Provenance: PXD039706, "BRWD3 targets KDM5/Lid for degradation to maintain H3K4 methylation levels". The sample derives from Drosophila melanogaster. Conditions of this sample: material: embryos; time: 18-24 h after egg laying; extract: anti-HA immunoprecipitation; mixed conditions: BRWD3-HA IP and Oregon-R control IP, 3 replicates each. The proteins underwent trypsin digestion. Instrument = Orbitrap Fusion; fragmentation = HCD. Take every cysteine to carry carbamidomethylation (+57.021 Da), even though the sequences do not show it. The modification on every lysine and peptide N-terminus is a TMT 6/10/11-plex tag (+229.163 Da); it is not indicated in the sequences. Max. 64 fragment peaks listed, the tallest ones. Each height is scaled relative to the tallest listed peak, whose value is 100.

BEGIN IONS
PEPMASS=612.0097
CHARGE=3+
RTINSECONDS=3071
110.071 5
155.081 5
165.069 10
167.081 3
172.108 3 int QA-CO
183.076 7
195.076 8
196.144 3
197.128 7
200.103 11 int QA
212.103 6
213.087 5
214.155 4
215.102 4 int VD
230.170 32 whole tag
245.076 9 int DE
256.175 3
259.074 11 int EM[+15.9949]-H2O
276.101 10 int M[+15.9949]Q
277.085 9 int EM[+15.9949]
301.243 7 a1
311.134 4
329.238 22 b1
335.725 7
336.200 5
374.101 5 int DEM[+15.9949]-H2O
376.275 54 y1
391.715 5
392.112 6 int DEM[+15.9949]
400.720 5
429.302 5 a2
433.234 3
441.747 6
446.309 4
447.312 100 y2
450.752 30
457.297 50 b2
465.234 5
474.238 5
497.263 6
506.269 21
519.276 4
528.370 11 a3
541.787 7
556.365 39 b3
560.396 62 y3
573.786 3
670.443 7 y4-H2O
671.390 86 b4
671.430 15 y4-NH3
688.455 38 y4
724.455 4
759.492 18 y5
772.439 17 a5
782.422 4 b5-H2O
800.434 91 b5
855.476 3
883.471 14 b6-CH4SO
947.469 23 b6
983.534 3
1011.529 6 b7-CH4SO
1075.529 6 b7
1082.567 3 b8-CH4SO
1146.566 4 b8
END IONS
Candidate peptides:
- VQVDEM[+15.9949]QAQLAK, almost certain
Mods: oxidation on M6 | Formula: C73[13C]8H138N18[15N]2O25S | Error: +0.0 ppm | Stretches of unproven order: none